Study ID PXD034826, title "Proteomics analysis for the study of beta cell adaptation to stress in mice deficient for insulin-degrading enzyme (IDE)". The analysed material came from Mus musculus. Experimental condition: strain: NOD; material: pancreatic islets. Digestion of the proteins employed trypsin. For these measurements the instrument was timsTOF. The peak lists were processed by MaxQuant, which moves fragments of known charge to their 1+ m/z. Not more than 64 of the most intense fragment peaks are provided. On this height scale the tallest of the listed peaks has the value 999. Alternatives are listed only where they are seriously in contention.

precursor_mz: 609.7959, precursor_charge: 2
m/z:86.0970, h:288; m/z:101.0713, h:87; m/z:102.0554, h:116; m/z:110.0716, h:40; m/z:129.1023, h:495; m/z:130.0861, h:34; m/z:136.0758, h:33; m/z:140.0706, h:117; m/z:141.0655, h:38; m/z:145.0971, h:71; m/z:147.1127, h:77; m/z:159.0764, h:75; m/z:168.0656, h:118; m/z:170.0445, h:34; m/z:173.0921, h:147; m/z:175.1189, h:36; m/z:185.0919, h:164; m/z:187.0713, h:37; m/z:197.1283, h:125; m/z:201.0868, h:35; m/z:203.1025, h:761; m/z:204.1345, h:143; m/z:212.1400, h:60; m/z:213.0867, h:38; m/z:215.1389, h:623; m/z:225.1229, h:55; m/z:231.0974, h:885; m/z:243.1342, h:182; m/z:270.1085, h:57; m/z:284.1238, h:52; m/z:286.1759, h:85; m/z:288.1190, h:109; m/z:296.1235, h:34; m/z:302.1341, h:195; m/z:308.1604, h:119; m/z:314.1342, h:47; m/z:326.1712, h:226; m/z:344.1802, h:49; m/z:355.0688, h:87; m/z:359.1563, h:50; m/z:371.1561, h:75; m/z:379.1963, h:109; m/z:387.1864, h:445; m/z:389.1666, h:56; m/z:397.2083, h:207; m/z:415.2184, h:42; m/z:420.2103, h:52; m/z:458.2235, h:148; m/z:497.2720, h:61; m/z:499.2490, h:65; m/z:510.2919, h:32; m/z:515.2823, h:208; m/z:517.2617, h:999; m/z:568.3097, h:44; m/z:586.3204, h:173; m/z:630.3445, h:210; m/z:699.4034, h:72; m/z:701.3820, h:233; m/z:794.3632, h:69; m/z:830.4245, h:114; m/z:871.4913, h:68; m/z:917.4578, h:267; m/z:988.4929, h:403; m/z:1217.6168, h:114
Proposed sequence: TEASEALPSEGK
Assignment confidence: secure
Mods: none | Molecular formula: C50H83N13O22 | Calculated mass: 1217.5776 Da | Cleavages seen: 9 of 11 | From protein: Chromogranin-A (Chga, P26339) | Protein positions: 291-302 | Organism: Mus musculus | Order taken from the database: T1-E2, S9-E10
Interpreted peaks: 86.0970 imm. L/I; 102.0554 imm. E; 129.1023 y1-H2O; 130.0861 y1-NH3; 141.0655 internal AS-H2O; 147.1127 y1; 159.0764 internal AS; 173.0921 internal EA-CO; 185.0919 internal PS; 187.0713 internal EG; 201.0868 internal EA; 203.1025 a2; 204.1345 y2; 213.0867 b2-H2O; 231.0974 b2; 270.1085 internal EAS-H2O; 284.1238 b3-H2O; 288.1190 internal EAS; 296.1235 internal PSE-H2O; 302.1341 b3; 314.1342 internal PSE; 359.1563 internal ASEA; 371.1561 b4-H2O; 389.1666 b4; 420.2103 y4; 499.2490 y5-H2O; 517.2617 y5; 630.3445 y6; 701.3820 y7; 830.4245 y8; 917.4578 y9; 988.4929 y10